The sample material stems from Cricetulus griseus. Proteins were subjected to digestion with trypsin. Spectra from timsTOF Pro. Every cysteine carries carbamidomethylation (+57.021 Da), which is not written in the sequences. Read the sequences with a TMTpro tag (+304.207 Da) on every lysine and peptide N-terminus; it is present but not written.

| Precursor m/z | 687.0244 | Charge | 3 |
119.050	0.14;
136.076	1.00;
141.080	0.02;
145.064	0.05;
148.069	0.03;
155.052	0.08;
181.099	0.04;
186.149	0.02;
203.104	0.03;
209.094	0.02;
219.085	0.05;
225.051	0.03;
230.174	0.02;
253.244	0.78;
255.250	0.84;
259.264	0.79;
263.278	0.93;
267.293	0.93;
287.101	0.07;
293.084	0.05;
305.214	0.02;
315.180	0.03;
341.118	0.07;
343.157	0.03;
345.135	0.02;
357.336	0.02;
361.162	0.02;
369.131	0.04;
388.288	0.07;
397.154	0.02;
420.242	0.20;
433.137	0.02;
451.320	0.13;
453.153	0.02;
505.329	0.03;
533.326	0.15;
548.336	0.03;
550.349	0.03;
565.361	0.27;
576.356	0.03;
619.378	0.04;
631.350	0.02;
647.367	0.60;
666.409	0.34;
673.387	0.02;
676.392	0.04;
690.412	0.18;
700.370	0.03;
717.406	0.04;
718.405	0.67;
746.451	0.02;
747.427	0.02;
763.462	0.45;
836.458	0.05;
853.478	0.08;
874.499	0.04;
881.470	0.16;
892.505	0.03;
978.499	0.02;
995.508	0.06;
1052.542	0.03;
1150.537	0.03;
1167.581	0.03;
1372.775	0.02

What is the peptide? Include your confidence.
1. DINAYNGDEPTNK, probability 99%

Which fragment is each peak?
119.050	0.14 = none;
136.076	1.00 = immonium Y;
141.080	0.02 = none;
145.064	0.05 = none;
148.069	0.03 = none;
155.052	0.08 = none;
181.099	0.04 = none;
186.149	0.02 = none;
203.104	0.03 = none;
209.094	0.02 = none;
219.085	0.05 = none;
225.051	0.03 = none;
230.174	0.02 = none;
253.244	0.78 = none;
255.250	0.84 = none;
259.264	0.79 = none;
263.278	0.93 = none;
267.293	0.93 = none;
287.101	0.07 = internal-NGD;
293.084	0.05 = none;
305.214	0.02 = tag ion;
315.180	0.03 = none;
341.118	0.07 = none;
343.157	0.03 = none;
345.135	0.02 = none;
357.336	0.02 = none;
361.162	0.02 = none;
369.131	0.04 = none;
388.288	0.07 = none;
397.154	0.02 = none;
420.242	0.20 = b(1);
433.137	0.02 = none;
451.320	0.13 = y(1);
453.153	0.02 = none;
505.329	0.03 = a(2);
533.326	0.15 = b(2);
548.336	0.03 = y(2)-NH3;
550.349	0.03 = none;
565.361	0.27 = y(2);
576.356	0.03 = none;
619.378	0.04 = a(3);
631.350	0.02 = none;
647.367	0.60 = b(3);
666.409	0.34 = y(3);
673.387	0.02 = none;
676.392	0.04 = none;
690.412	0.18 = a(4);
700.370	0.03 = none;
717.406	0.04 = none;
718.405	0.67 = b(4);
746.451	0.02 = none;
747.427	0.02 = none;
763.462	0.45 = y(4);
836.458	0.05 = none;
853.478	0.08 = a(5);
874.499	0.04 = y(5)-H2O;
881.470	0.16 = b(5);
892.505	0.03 = y(5);
978.499	0.02 = none;
995.508	0.06 = b(6);
1052.542	0.03 = b(7);
1150.537	0.03 = b(8)-NH3;
1167.581	0.03 = none;
1372.775	0.02 = none

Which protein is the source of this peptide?
Peroxiredoxin-6 (H671_5g14835, A0A061HYZ1), residues 92 to 104; it is shared, with other genes numbering 1.

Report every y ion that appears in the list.
y1, y2, y3, y4 and y5.

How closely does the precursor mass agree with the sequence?
With a calculated m/z of 687.0244, the error comes to -0.1 ppm.

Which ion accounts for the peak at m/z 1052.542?
What appears at m/z 1052.542 is b(7), namely the first 7 residues (DINAYNG), charge 1+.